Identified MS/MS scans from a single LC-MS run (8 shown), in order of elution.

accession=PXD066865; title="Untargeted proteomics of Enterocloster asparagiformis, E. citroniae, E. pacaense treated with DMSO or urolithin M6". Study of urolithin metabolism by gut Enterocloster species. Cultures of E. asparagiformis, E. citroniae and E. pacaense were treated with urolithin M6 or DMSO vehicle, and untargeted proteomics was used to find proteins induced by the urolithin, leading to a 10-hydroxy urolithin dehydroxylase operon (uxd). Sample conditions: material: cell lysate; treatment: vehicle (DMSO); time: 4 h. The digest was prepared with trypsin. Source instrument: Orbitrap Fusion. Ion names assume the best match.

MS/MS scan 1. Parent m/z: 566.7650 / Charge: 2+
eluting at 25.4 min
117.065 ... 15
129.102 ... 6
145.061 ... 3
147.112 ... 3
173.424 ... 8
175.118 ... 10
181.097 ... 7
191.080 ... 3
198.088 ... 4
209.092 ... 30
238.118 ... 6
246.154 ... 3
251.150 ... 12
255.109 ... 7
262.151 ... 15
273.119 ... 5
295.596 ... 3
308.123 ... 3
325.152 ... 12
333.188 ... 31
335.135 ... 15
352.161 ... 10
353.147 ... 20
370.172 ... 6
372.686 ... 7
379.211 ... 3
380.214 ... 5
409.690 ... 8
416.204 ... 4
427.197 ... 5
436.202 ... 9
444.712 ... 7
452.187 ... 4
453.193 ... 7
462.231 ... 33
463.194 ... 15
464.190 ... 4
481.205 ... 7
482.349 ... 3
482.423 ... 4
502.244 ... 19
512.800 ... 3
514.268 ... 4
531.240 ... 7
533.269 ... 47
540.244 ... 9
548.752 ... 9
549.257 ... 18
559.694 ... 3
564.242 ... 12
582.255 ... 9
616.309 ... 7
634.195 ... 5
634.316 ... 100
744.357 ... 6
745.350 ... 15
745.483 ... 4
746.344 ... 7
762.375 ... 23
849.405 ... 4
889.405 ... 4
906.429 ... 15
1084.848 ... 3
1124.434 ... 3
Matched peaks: {"y1 +R": 175.118, "y2 +S": 262.151, "y3 +A": 333.188, "y4 +E": 462.231, "y5 +A": 533.269, "y6 +T": 634.316, "y7 +Q": 762.375, "y8 +S": 849.405, "y9 +G": 906.429, "y10(2+) +P": 502.244, "y6-H2O": 616.309, "y7-H2O": 744.357, "y7-NH3": 745.350, "y7-H2O(2+)": 372.686, "y8-H2O(2+)": 416.204, "y9-NH3": 889.405, "y9-H2O(2+)": 444.712, "b2-H2O": 209.092, "b4-H2O": 353.147, "b5-H2O": 481.205, "b6-H2O": 582.255, "int. GS-CO": 117.065, "int. GS": 145.061, "int. GSQ-H2O": 255.109, "int. GSQ": 273.119, "int. PGSQ": 370.172}
Suggested sequence: EPGSQTAEASR, probability 99%

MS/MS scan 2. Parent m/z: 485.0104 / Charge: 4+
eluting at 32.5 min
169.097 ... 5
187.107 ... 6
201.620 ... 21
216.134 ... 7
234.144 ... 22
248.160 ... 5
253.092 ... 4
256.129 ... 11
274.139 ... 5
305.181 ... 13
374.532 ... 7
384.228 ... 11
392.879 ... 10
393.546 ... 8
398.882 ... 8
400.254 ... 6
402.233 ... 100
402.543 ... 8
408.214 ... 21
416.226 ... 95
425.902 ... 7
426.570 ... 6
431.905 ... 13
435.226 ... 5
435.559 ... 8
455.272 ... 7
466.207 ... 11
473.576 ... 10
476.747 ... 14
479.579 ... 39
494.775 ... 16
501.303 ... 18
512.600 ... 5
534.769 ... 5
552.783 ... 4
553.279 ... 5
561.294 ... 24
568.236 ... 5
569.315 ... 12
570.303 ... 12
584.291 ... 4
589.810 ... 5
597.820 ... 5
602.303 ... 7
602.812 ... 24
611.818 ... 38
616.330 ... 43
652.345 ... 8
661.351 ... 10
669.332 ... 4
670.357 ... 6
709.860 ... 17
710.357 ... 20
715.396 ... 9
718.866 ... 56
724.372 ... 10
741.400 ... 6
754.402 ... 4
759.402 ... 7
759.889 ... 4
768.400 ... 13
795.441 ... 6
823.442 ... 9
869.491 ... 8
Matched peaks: {"y2 +SK": 234.144, "y3 +A": 305.181, "y4 +P": 402.233, "y4(2+)": 201.620, "y5 +V": 501.303, "y6 +D": 616.330, "y7 +V": 715.396, "y10(2+) +HDT": 534.769, "b4": 455.272, "b5 +N": 569.315, "b6 +T": 670.357, "b7 +A": 741.400, "b8 +K": 869.491, "b10(2+) +HD": 561.294, "b10(3+)": 374.532, "b11(2+) +T": 611.818, "b11(3+)": 408.214, "b12(2+) +V": 661.351, "b13(2+) +D": 718.866, "b13(3+)": 479.579, "b14(2+) +V": 768.400, "b14(3+)": 512.600, "y2-H2O": 216.134, "y11-H2O(2+)": 589.810, "b7-NH3": 724.372, "b9-H2O(2+)": 494.775, "b10-NH3(2+)": 552.783, "b11-H2O(2+)": 602.812, "b13-H2O(2+)": 709.860, "b13-NH3(2+)": 710.357, "b14-NH3(2+)": 759.889, "int. PA": 169.097, "int. HD": 253.092, "int. PAS": 256.129}
Suggested sequence: IRNANTAKHDTVDVPASK, probability 99%

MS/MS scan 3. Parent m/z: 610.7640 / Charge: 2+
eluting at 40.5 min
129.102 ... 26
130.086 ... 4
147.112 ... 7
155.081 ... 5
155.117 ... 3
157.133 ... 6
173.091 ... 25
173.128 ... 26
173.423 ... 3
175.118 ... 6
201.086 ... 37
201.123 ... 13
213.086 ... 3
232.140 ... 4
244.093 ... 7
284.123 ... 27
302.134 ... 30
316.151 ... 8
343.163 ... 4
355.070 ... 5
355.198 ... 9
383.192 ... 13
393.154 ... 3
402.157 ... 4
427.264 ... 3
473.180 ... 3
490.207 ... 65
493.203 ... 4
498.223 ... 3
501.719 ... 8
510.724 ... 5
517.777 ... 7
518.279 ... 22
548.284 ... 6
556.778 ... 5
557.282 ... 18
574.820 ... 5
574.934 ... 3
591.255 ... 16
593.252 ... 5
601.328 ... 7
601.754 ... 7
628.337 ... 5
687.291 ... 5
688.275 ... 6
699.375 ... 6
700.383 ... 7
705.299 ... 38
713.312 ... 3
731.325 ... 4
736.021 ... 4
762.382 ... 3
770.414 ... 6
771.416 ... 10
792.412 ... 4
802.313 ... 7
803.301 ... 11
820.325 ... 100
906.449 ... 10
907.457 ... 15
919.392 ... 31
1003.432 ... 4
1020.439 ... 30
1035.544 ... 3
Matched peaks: {"y1 +R": 175.118, "y2 +G": 232.140, "y3 +C[+58.0055]": 393.154, "y4 +P": 490.207, "y5 +T": 591.255, "y6 +N": 705.299, "y7 +D": 820.325, "y8 +V": 919.392, "y9 +T": 1020.439, "y9(2+)": 510.724, "b2 +AE": 201.086, "b3 +T": 302.134, "b7": 731.325, "y4-NH3": 473.180, "y6-H2O": 687.291, "y6-NH3": 688.275, "y7-H2O": 802.313, "y7-NH3": 803.301, "y7-NH3(2+)": 402.157, "y9-H2O(2+)": 501.719, "b3-H2O": 284.123, "b4-H2O": 383.192, "b5-H2O": 498.223, "b7-H2O": 713.312, "a2": 173.091, "precursor-H2O(2+)": 601.754, "int. TV-CO": 173.128, "int. TV": 201.123, "int. TVD": 316.151}
Suggested sequence: AETVDNTPC[+58.0055]GR, probability 90%

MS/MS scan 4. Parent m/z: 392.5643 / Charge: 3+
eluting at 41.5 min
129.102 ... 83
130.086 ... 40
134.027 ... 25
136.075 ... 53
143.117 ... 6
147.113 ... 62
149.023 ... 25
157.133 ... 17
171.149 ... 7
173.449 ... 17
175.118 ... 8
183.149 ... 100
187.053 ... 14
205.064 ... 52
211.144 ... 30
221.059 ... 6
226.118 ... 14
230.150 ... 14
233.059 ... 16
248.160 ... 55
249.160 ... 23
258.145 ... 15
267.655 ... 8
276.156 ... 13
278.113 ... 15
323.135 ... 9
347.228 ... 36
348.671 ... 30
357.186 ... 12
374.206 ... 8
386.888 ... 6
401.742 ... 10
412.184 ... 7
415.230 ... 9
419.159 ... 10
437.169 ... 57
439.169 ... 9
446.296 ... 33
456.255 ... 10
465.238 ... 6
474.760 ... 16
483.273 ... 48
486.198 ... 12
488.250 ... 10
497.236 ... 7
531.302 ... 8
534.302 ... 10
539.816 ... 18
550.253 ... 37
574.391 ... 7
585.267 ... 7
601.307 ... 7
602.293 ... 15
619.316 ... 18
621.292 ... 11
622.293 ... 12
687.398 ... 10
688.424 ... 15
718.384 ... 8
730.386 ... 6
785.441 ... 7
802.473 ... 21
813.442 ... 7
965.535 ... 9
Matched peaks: {"y1 +K": 147.113, "y2 +E": 276.156, "y6": 802.473, "y6(2+)": 401.742, "y7 +Y": 965.535, "y7(2+)": 483.273, "y8(2+) +I": 539.816, "b2 +PI": 211.144, "b3 +Y": 374.206, "y1-H2O": 129.102, "y1-NH3": 130.086, "y2-H2O": 258.145, "y7-NH3(2+)": 474.760, "y8-NH3(2+)": 531.302, "a2": 183.149, "precursor-NH3(3+)": 386.888, "imm(Y)": 136.075}
Suggested sequence: PIYEIRKEK, probability 98%

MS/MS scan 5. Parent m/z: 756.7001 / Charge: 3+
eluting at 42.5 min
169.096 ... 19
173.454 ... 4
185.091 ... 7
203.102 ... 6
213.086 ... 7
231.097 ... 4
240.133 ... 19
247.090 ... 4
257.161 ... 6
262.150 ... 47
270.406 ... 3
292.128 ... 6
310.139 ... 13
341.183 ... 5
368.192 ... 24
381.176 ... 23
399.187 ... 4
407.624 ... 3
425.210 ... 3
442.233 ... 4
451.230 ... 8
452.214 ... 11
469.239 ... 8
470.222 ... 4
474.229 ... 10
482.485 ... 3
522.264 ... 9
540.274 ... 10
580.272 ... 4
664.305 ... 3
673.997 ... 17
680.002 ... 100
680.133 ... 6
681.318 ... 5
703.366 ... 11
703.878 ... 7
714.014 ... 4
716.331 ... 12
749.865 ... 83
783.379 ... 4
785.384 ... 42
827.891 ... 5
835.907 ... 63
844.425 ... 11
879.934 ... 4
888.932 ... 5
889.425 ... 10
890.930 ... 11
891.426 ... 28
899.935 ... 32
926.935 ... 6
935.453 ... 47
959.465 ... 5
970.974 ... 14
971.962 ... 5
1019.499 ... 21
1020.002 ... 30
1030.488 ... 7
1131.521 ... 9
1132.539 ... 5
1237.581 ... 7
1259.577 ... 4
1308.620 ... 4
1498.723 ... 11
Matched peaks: {"y2 +SR": 262.150, "y4 +PD": 474.229, "y7 +GNA": 716.331, "y8 +K": 844.425, "y10 +AD": 1030.488, "y15": 1498.723, "y15(2+)": 749.865, "y16(2+) +A": 785.384, "y17(2+) +T": 835.907, "y18(2+) +Q": 899.935, "y19(2+) +A": 935.453, "y20(2+) +A": 970.974, "y21(2+) +P": 1019.499, "y21(3+)": 680.002, "b2 +ET": 231.097, "b4 +PA": 399.187, "b5 +A": 470.222, "y18-H2O(2+)": 890.930, "y18-NH3(2+)": 891.426, "y19-NH3(2+)": 926.935, "b2-H2O": 213.086, "b3-H2O": 310.139, "b4-H2O": 381.176, "b5-H2O": 452.214, "b6-H2O": 580.272, "b7-H2O": 681.318, "b19-H2O(2+)": 888.932, "b19-NH3(2+)": 889.425, "a2": 203.102, "int. PA": 169.096, "int. PAA": 240.133, "int. TPAA": 341.183, "int. PAAQ": 368.192, "int. PAAQT": 469.239, "int. PAAQTA": 540.274, "y21(2+)+i": 1020.002}
Suggested sequence: ETPAAQTAPAAQTADKGNAPDSR, probability 99%

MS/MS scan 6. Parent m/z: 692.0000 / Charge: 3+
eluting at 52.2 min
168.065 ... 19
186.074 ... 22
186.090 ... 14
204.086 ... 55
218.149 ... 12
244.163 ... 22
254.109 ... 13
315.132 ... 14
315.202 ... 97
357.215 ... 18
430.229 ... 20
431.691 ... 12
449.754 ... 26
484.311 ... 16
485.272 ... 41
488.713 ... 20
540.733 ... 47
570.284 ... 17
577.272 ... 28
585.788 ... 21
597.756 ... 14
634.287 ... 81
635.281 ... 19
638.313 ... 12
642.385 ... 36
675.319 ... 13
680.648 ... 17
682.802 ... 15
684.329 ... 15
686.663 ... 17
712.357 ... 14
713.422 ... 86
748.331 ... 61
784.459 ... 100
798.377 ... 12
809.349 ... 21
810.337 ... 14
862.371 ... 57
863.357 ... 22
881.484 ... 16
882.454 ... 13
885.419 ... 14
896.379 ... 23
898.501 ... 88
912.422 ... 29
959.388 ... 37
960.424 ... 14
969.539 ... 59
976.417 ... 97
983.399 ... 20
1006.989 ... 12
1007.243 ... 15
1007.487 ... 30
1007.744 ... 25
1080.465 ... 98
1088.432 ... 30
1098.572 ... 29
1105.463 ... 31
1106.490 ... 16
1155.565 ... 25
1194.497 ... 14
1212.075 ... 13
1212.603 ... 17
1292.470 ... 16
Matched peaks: {"y2 +AK": 218.149, "y3 +P": 315.202, "y4 +D": 430.229, "y5 +M[Oxidation]": 577.272, "y6 +G": 634.287, "y7 +N": 748.331, "y8 +N": 862.371, "y8(2+)": 431.691, "y9 +N": 976.417, "y9(2+)": 488.713, "y10 +E": 1105.463, "b4": 484.311, "b6 +SA": 642.385, "b7 +A": 713.422, "b7(2+)": 357.215, "b8 +A": 784.459, "b9 +N": 898.501, "b9(2+)": 449.754, "b10 +A": 969.539, "b10(2+)": 485.272, "b11 +E": 1098.572, "y7-CH4SO": 684.329, "y8-CH4SO": 798.377, "y9-CH4SO": 912.422, "y9-NH3": 959.388, "y10-NH3": 1088.432, "b9-NH3": 881.484, "b14-NH3(2+)": 712.357, "int. NAE": 315.132}
Suggested sequence: KLLESAAANAENNNGM[Oxidation]DPAK, probability 99%

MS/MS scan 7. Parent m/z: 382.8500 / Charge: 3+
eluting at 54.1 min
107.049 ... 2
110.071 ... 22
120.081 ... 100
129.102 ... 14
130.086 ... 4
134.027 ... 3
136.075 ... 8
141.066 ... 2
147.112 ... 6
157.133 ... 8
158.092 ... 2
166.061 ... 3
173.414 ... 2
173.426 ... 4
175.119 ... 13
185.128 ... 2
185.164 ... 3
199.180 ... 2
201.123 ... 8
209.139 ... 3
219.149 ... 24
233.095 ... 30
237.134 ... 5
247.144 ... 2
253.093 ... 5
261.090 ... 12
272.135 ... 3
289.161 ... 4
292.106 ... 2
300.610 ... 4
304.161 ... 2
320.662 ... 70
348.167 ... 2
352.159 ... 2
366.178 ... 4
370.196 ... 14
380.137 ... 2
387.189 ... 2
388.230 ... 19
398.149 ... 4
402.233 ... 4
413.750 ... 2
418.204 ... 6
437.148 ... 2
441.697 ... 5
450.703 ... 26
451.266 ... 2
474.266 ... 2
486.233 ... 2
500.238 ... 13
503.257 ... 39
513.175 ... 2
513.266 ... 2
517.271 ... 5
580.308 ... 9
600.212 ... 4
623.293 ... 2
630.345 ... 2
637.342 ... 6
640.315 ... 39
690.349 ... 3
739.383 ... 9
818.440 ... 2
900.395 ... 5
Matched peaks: {"y1 +R": 175.119, "y2 +N": 289.161, "y3 +V": 388.230, "y4 +D": 503.257, "y5 +H": 640.315, "y5(2+)": 320.662, "y6 +V": 739.383, "y6(2+)": 370.196, "y7 +C[+58.0055]": 900.395, "y7(2+)": 450.703, "y8(2+) +V": 500.238, "b2 +FV": 247.144, "y1-NH3": 158.092, "y2-NH3": 272.135, "y4-NH3": 486.233, "y5-NH3": 623.293, "y7-H2O(2+)": 441.697, "a2": 219.149, "int. VH-CO": 209.139, "int. VC[+58.0055]-CO": 233.095, "int. VH": 237.134, "int. HD": 253.093, "int. VC[+58.0055]": 261.090, "int. VHD": 352.159, "int. C[+58.0055]VH": 398.149, "int. C[+58.0055]VHD": 513.175, "imm(H)": 110.071, "imm(F)": 120.081}
Suggested sequence: FVC[+58.0055]VHDVNR, probability 90%

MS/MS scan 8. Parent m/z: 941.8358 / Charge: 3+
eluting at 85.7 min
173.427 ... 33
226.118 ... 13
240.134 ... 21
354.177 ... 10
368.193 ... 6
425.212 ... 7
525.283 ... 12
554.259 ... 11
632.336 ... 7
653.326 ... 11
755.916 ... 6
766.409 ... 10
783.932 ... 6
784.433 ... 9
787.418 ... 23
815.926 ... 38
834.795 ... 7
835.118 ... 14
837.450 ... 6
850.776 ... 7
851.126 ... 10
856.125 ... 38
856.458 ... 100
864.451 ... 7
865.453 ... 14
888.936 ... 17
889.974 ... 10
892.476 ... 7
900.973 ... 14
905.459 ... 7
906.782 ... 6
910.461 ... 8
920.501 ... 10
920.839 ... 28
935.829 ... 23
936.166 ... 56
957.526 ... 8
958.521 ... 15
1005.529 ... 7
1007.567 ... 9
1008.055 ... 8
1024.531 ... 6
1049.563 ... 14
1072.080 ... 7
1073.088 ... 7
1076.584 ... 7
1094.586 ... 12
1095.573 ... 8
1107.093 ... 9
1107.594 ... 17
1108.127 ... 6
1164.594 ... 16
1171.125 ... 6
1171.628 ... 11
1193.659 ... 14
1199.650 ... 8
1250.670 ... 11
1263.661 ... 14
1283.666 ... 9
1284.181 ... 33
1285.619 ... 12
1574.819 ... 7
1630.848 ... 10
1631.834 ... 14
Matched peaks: {"y7": 864.451, "y9 +GK": 1049.563, "y9(2+)": 525.283, "y10 +D": 1164.594, "y11 +V": 1263.661, "y11(2+)": 632.336, "y15(2+)": 787.418, "y16 +G": 1630.848, "y16(2+)": 815.926, "y17(2+) +V": 865.453, "y18(2+) +A": 900.973, "y19(2+) +I": 957.526, "y22(2+) +AEV": 1107.093, "y23(2+) +Q": 1171.125, "y25(2+) +PQ": 1283.666, "y25(3+)": 856.125, "b8": 910.461, "b10 +IA": 1094.586, "b11 +V": 1193.659, "b12 +G": 1250.670, "y16-CH4SO(2+)": 783.932, "y17-H2O(2+)": 856.458, "y18-NH3(2+)": 892.476, "b2-H2O": 240.134, "b9-H2O": 1005.529, "b10-H2O": 1076.584, "precursor-CH4SO(3+)": 920.501, "precursor-H2O(3+)": 935.829, "precursor-NH3(3+)": 936.166, "int. PQ": 226.118, "int. PQQ": 354.177, "int. PQQA": 425.212, "int. PQQAE": 554.259, "int. PQQAEV": 653.326, "y16-CH4SO(2+)+i": 784.433, "precursor-CH4SO(3+)+i": 920.839, "y22(2+)+i": 1107.594, "y23(2+)+i": 1171.628}
Suggested sequence: EKPQQAEVIAVGPGGVVDGKEITM[Oxidation]QVK, probability 90%